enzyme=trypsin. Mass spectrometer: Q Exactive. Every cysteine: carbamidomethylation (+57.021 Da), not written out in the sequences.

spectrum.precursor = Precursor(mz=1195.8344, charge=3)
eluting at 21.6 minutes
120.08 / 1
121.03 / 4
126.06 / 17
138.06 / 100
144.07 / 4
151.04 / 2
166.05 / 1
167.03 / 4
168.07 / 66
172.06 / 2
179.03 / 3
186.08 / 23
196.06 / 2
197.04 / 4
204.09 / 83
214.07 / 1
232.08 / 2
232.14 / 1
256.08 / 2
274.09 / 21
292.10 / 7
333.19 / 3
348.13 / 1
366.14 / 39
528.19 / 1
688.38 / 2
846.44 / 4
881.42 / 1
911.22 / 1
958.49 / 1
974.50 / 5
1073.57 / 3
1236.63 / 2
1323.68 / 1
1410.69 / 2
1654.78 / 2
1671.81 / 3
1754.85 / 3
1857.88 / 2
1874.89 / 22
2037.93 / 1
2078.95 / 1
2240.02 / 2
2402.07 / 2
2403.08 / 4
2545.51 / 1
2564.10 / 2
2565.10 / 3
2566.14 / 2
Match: FN(HexNAc4Hex5NeuAc1)SSYVQGTNQITGR (prob. 90%)
Elemental formula: C144H229N27O78; Calculated monoisotopic mass: 3584.4783 Da; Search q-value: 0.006; Order not shown by the fragments: F1-N2, G8-T9, N10-I12, G14-R15
Matched peaks: [(120.08, "Imm-F"), (138.06, "HexNAc fragment"), (144.07, "HexNAc fragment"), (168.07, "HexNAc-2H2O"), (186.08, "HexNAc-H2O"), (204.09, "HexNAc"), (232.14, "y(2)"), (274.09, "NeuAc-H2O"), (292.10, "NeuAc"), (333.19, "y(3)"), (366.14, "HexHexNAc"), (528.19, "Hex2HexNAc"), (688.38, "y(6)"), (846.44, "y(8)"), (974.50, "y(9)"), (1073.57, "y(10)"), (1236.63, "y(11)"), (1323.68, "y(12)"), (1410.69, "y(13)"), (1671.81, "Y0"), (1874.89, "Y1"), (2240.02, "Y3"), (2402.07, "Y4"), (2403.08, "Y4 isotope"), (2564.10, "Y5"), (2565.10, "Y5 isotope")]